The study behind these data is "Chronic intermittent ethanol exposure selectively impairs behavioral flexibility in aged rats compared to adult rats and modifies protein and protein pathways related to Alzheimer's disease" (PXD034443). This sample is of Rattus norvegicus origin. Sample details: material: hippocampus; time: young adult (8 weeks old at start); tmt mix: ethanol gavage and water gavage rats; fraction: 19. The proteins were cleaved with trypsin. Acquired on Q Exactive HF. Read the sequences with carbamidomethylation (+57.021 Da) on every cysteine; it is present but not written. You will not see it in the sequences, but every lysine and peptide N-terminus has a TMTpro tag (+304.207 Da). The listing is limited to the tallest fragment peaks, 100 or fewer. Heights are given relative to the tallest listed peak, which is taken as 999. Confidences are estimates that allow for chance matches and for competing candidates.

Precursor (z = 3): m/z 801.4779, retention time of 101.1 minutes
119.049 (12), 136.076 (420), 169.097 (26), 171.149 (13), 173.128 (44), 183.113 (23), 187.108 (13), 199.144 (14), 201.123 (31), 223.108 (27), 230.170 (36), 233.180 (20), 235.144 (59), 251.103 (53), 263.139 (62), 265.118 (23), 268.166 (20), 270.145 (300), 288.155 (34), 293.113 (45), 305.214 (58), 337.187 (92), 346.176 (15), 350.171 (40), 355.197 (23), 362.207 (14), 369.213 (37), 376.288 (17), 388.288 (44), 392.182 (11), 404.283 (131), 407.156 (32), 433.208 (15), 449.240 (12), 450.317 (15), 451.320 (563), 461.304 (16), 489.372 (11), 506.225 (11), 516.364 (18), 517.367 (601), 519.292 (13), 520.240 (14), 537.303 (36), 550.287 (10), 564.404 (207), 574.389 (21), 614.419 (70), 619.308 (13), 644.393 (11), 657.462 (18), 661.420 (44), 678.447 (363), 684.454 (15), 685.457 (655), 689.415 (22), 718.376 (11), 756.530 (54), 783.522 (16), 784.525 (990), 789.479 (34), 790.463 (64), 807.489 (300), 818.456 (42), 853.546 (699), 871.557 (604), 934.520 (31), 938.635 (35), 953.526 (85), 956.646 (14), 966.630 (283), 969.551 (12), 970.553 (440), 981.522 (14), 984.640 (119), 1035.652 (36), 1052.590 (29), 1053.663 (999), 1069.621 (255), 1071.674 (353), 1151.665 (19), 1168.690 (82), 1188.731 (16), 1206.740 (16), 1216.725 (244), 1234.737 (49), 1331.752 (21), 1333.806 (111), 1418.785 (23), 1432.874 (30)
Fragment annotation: [(136.076, "imm Y"), (169.097, "int PA"), (171.149, "int VV-CO"), (173.128, "int SI-CO"), (183.113, "int SI-H2O"), (187.108, "int VS"), (199.144, "int VV"), (201.123, "int SI"), (223.108, "int SY-CO"), (235.144, "int YV-CO"), (251.103, "int SY"), (263.139, "int YV"), (265.118, "int YE-CO"), (268.166, "int PAV"), (270.145, "int SIS-H2O"), (288.155, "int SIS"), (293.113, "int YE"), (305.214, "cleaved tag"), (350.171, "int SYV"), (355.197, "int PAVS"), (362.207, "int YVV"), (376.288, "a1"), (392.182, "int VYE"), (404.283, "b1"), (407.156, "int YEN"), (449.240, "int SYVV"), (451.320, "y1"), (489.372, "a2"), (506.225, "int VYEN"), (517.367, "b2"), (520.240, "int YENL"), (564.404, "y2"), (614.419, "b3"), (657.462, "a4"), (661.420, "y3-NH3"), (678.447, "y3"), (685.457, "b4"), (756.530, "a5"), (784.525, "b5"), (789.479, "y4-H2O"), (790.463, "y4-NH3"), (807.489, "y4"), (853.546, "b6-H2O"), (871.557, "b6"), (934.520, "y14-H2O++"), (953.526, "y5-NH3"), (956.646, "a7"), (966.630, "b7-H2O"), (970.553, "y5"), (984.640, "b7"), (1052.590, "y6-NH3"), (1053.663, "b8-H2O"), (1069.621, "y6"), (1071.674, "b8"), (1151.665, "y7-NH3"), (1168.690, "y7"), (1206.740, "a9"), (1216.725, "b9-H2O"), (1234.737, "b9"), (1331.752, "y8"), (1333.806, "b10"), (1418.785, "y9"), (1432.874, "b11")]
Putative peptide: VIPAVSISYVVYENLK - 0.99
Modifications: only the fixed ones
Formula: C101[13C]14H186N20[15N]4O30
Intensity explained: 94%
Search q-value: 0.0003
Neutral mass: 2401.412 Da